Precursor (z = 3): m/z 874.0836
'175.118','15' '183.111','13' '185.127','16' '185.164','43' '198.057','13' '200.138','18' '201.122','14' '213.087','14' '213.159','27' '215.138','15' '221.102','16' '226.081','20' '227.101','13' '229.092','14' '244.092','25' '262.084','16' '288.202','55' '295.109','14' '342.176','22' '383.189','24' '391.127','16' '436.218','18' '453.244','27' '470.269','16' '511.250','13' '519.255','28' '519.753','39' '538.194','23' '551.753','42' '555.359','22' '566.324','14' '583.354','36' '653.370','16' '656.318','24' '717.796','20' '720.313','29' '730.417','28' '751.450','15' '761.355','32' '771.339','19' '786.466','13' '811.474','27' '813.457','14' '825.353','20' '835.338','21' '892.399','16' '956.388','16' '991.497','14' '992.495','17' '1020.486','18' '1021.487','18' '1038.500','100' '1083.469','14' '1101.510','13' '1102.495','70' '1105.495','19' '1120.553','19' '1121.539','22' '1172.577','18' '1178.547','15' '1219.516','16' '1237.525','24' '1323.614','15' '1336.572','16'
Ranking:
* KNNLIFM(+15.99)NEIGLDPGIDHM(+15.99)SAMK - probable, 85%
* KNNLIFM(+15.99)NEIGLDPGIDHMSAM(+15.99)K - unlikely, 5%
Modifications: oxidation on M7 and oxidation on M19 | Precursor error: -7.8 ppm | Cleavages seen: 8 of 22 | Protein match: Saccharopine dehydrogenase (NADP(+), L-lysine-forming) (Fjoh_1364, A5FK66) | Residues: 116-138 | Organism: Flavobacterium johnsoniae | Precursor neutral mass: 2619.229 Da | Order taken from the database: K1-L4, M7-N8, E9-D13, P14-I16, H18-M19, S20-K23
Interpreted peaks (best match): 342.176: internal-NNL | 383.189: internal-GLDP | 391.127: internal-M(+15.99)NE | 436.218: y4 | 453.244: b4-NH3 | 470.269: b4 | 519.255: y5-CH4SO | 519.753: y10-CH4SO++ | 538.194: internal-FM(+15.99)NE | 551.753: y10++ | 555.359: a5 | 566.324: b5-NH3 | 583.354: b5 | 656.318: y6-CH4SO | 720.313: y6 | 730.417: b6 | 771.339: y7-CH4SO | 813.457: b7-CH4SO | 835.338: y7 | 991.497: b8 | 992.495: b8 isotope | 1038.500: y10-CH4SO | 1102.495: y10

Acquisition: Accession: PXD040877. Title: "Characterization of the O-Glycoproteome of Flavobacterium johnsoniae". Sample from Flavobacterium johnsoniae UW101. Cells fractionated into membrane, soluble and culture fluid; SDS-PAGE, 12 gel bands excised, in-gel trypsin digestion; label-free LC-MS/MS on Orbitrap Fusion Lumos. Sample details: strain: UW101; material: soluble fraction; extract: SDS-PAGE gel bands, trypsin digest. The digestion used trypsin. The instrument used was Orbitrap Fusion Lumos.